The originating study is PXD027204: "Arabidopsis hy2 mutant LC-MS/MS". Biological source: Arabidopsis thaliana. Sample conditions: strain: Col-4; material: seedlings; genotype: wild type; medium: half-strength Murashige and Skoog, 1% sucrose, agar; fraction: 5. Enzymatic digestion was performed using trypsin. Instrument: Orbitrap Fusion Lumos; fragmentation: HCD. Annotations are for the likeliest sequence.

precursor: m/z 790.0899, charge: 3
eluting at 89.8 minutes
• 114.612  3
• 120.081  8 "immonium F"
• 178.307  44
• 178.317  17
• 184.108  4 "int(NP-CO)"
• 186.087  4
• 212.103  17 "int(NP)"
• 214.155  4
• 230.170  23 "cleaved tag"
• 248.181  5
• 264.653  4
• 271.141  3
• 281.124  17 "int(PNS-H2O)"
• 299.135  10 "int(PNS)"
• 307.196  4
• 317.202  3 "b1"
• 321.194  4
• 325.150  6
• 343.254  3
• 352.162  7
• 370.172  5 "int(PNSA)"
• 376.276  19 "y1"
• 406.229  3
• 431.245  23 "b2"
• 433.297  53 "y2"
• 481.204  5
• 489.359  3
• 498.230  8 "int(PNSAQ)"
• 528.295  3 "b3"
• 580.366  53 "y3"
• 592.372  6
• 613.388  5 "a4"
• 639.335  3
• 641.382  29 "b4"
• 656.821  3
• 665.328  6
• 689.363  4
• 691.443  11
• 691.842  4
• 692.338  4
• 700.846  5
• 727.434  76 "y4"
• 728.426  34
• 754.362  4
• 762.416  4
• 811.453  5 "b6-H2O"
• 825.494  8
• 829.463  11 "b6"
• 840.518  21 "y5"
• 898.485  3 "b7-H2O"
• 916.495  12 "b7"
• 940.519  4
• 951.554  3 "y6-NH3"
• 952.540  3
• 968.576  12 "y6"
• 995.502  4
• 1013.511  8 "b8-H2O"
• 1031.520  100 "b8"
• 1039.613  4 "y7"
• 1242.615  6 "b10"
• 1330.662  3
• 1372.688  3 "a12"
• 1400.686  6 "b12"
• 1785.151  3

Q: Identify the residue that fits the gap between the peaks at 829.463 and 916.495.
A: Taking the difference yields 87.032, in agreement with serine (S), residue mass 87.032.

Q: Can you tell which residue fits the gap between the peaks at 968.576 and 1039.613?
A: The observed gap, 71.037, agrees with the residue mass of alanine (A), 71.037.

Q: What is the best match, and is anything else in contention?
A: (+229.16)-SNPLSTSDPNSAQIFFGK(+229.16) (confident, 99%)

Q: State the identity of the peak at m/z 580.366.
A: m/z 580.366 is labelled y3, which refers to the last 3 residues (FGK), charge 1+.

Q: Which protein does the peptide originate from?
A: Non-specific phospholipase C3 (NPC3, Q9SRQ6), residues 53 to 70.

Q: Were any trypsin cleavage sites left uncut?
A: Zero.